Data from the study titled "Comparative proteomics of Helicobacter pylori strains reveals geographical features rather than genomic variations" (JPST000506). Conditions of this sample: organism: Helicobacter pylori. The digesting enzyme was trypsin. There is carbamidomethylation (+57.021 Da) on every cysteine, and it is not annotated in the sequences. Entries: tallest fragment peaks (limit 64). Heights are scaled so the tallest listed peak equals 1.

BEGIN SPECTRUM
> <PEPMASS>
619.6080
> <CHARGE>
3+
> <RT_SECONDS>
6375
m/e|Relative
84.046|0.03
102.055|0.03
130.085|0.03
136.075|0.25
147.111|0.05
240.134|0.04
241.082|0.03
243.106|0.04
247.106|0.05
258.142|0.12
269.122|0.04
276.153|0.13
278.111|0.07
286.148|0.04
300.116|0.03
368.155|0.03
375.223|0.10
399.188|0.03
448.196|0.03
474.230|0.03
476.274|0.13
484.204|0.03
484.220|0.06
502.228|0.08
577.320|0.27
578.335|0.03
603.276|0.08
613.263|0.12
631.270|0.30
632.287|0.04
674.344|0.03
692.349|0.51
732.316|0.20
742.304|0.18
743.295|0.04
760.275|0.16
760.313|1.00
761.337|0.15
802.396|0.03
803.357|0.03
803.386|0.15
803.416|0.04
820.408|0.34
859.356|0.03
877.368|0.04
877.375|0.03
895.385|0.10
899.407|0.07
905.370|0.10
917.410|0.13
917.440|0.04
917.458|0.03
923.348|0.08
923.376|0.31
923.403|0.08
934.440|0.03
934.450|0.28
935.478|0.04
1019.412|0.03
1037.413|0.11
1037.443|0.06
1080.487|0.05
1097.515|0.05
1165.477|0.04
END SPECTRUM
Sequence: ERESEEYNQDTTVEK
Assignment confidence: 99%
Mods: none
Formula: C75H117N21O34
Mass error: -2.7 ppm
Explained intensity: 79%
Bonds covered: 12 of 14
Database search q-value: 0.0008
Order not shown by the fragments: E1-R2, E3-S4
Matched peaks: {"760.31": "b6", "692.35": "y6", "820.41": "y7", "923.38": "b7", "631.27": "b5", "934.45": "y8", "577.32": "y5", "136.08": "Y immonium", "732.32": "a6", "742.30": "b6-H2O", "803.39": "y7-NH3", "276.15": "y2", "476.27": "y4", "613.26": "b5-H2O", "258.14": "y2-H2O", "1037.41": "b8", "375.22": "y3", "905.37": "b7-H2O", "895.39": "a7", "502.23": "b4", "603.28": "a5", "484.22": "b4-H2O", "1097.52": "y9", "147.11": "y1", "1080.49": "y9-NH3", "743.30": "b6-NH3", "1165.48": "b9", "269.12": "b2-NH3", "243.11": "b4-NH3^2", "286.15": "b2", "102.06": "a1", "802.40": "y7-H2O", "1019.41": "b8-H2O", "84.05": "E-H2O immonium", "474.23": "a4", "130.09": "y1-NH3", "674.34": "y6-H2O"}